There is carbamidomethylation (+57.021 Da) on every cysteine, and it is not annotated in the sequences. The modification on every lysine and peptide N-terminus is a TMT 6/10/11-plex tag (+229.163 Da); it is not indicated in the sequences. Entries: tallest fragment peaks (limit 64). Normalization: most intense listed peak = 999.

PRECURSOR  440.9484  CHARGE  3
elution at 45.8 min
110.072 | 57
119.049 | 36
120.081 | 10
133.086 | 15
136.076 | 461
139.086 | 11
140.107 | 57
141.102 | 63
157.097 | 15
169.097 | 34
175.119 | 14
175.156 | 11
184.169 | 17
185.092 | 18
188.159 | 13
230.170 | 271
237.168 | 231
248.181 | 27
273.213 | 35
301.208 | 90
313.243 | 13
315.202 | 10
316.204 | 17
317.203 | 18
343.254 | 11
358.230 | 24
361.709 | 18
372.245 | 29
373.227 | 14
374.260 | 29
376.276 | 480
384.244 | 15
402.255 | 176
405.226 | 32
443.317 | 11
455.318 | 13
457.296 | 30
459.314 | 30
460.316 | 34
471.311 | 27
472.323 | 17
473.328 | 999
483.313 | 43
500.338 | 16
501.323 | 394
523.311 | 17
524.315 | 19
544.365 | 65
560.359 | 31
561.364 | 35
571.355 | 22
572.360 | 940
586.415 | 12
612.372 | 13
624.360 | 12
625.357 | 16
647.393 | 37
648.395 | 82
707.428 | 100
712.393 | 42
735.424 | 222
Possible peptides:
1. ATVAYIPK (very high)
Theoretical neutral mass: 1319.8219 Da
Precursor error: +1.1 ppm
Backbone bonds with an ion: 7 of 7
Neutral mass: 1319.823 Da
Residues whose order the peaks leave open: none
Identified fragments:
136.076: immonium Y
230.170: tag ion
237.168: y2²⁺
273.213: a1
301.208: b1
374.260: a2
376.276: y1
384.244: b2-H2O
402.255: b2
455.318: y2-H2O
473.328: y2
483.313: b3-H2O
501.323: b3
544.365: a4
572.360: b4
586.415: y3
707.428: a5
735.424: b5

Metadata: Digest: trypsin.